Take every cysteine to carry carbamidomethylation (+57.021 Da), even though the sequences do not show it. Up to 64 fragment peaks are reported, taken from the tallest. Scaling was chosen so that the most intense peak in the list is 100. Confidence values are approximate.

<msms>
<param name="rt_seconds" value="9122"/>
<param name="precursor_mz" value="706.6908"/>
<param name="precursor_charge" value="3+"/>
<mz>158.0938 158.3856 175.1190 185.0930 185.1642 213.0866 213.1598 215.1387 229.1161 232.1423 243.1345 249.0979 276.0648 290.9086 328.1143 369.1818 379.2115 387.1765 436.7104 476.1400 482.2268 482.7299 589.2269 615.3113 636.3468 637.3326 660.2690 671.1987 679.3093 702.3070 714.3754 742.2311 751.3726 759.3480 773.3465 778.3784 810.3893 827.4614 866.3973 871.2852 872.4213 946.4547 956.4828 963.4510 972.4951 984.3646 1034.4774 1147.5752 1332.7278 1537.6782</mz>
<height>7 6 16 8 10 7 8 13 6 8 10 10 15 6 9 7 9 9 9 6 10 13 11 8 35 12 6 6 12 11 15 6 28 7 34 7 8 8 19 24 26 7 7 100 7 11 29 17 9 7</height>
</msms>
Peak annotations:
y1	175.1190
y2	232.1423
y3	379.2115
y6	636.3468
y7	751.3726
y8	866.3973
y9	963.4510
y9++	482.2268
y10	1034.4774
y11	1147.5752
b2	276.0648
b4	476.1400
b5	589.2269
b6	702.3070
b7	773.3465
b8	872.4213
y1-NH3	158.0938
y12-NH3++	615.3113
internal PD-CO	185.0930
internal VL-CO	185.1642
internal PD	213.0866
internal VL	213.1598
internal EL-CO	215.1387
internal EL	243.1345
internal PDD	328.1143
Best hit: DCAELLAVVLAPDDGTVFGR [99%]
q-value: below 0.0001; Species: Cupriavidus metallidurans; Measured neutral mass: 2117.051 Da

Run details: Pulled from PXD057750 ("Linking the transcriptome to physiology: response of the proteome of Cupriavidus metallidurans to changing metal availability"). The sample comes from Cupriavidus metallidurans CH34. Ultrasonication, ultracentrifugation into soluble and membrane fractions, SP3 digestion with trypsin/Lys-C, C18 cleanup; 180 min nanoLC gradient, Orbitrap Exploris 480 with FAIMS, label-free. Sample conditions: medium: Tris-buffered mineral salt medium with sodium gluconate. Digestion enzyme: trypsin. The fragmentation method was HCD, and the measurements were made on Orbitrap Exploris 480.